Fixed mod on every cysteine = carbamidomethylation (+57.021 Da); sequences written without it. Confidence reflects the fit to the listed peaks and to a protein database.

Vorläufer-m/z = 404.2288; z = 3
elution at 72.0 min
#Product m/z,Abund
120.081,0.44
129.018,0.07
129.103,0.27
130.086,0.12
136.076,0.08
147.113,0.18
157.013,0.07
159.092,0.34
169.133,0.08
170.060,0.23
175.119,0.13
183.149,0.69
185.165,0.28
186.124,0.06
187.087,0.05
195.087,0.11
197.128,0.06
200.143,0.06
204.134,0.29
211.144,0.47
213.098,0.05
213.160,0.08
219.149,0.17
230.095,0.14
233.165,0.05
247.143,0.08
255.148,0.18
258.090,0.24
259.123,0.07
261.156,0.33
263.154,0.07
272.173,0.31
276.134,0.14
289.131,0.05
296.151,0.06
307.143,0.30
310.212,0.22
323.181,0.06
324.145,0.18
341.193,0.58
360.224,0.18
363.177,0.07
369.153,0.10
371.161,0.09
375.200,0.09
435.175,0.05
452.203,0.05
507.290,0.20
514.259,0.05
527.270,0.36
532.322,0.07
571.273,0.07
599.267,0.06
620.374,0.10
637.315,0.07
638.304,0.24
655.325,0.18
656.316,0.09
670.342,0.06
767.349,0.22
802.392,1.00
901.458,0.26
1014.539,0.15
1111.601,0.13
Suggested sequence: VPLVFQWHGK
Match confidence: near certain
Mods: none | Precursor mass error: -1.1 ppm | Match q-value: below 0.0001 | Protein: LanC-like protein 2 (g.28734, A0A1B6GI75) | Position in protein: 254-263 | Precursor neutral mass: 1209.665 Da | Order taken from the database: none
Peaks accounted for: 120.081 -> imm F, 129.103 -> y1-H2O, 130.086 -> y1-NH3, 147.113 -> y1, 159.092 -> imm W, 169.133 -> a2, 183.149 -> PL-CO internal, 185.165 -> LV-CO internal, 186.124 -> y2-H2O, 195.087 -> HG internal, 197.128 -> b2, 204.134 -> y2, 211.144 -> PL internal, 213.160 -> LV internal, 219.149 -> VF-CO internal, 247.143 -> VF internal, 276.134 -> FQ internal, 296.151 -> WH-CO internal, 310.212 -> b3, 323.181 -> y3-H2O, 324.145 -> WH internal, 341.193 -> y3, 375.200 -> VFQ internal, 452.203 -> QWH internal, 527.270 -> y4, 599.267 -> FQWH internal, 638.304 -> y5-NH3, 655.325 -> y5, 802.392 -> y6, 901.458 -> y7, 1014.539 -> y8, 1111.601 -> y9

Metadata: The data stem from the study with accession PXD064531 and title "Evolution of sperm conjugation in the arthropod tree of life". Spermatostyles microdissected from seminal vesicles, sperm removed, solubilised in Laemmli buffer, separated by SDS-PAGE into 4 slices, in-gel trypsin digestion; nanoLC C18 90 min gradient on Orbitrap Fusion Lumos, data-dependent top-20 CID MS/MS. Conditions of this sample: organism: Cuerna striata; material: spermatostyles (pooled from several males); extract: SDS-PAGE gel slice, in-gel tryptic digest; fraction: gel slice 3. Digestion protease: trypsin. MS used: Orbitrap Fusion Lumos.